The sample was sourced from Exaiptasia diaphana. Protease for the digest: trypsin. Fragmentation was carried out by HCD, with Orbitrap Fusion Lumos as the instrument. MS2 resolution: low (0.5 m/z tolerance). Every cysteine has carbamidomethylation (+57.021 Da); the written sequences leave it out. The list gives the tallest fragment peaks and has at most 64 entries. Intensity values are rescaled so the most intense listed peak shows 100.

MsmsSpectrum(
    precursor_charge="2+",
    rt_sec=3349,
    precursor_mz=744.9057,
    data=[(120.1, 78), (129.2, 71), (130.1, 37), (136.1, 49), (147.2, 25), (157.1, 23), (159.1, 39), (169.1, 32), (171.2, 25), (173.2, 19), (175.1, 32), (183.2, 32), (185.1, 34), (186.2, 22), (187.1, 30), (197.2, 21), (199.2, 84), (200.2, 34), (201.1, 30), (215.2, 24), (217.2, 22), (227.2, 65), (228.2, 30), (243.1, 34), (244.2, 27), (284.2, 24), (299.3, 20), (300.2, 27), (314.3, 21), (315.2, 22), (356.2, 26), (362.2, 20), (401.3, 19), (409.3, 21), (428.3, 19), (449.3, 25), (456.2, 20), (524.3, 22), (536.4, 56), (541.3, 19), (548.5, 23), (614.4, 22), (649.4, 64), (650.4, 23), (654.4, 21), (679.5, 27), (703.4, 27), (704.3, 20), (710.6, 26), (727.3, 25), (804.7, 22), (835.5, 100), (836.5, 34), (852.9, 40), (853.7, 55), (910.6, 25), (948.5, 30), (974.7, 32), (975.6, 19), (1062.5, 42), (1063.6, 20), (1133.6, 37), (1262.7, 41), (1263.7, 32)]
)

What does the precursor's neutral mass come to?
The value is 1487.797 Da, the product of (m/z − 1.00728) and 2.

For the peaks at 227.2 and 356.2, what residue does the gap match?
A residue mass of 129.0, that of glutamate (E), matches the observed gap of 129.0.

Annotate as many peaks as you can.
835.5 [y8+] | 199.2 [a2+] | 129.2 [y1-H2O+] | 227.2 [b2+] | 649.4 [y7+] | 536.4 [y6+] | 1062.5 [y10+] | 1262.7 [y12+] | 159.1 [W immonium] | 1133.6 [y11+] | 836.5 [y8+ M+1] | 1263.7 [y12+ M+1] | 948.5 [y9+] | 356.2 [b3+] | 147.2 [y1+] | 449.3 [y5+] | 650.4 [y7+ M+1] | 524.3 [b5-NH3+] | 654.4 [b6+] | 409.3 [b4-H2O+] | 362.2 [y4+] | 1063.6 [y10+ M+1] | 541.3 [b5+]

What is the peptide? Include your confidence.
1. ILEANLWLSSGGTK: high

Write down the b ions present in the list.
b2, b3, b5 and b6.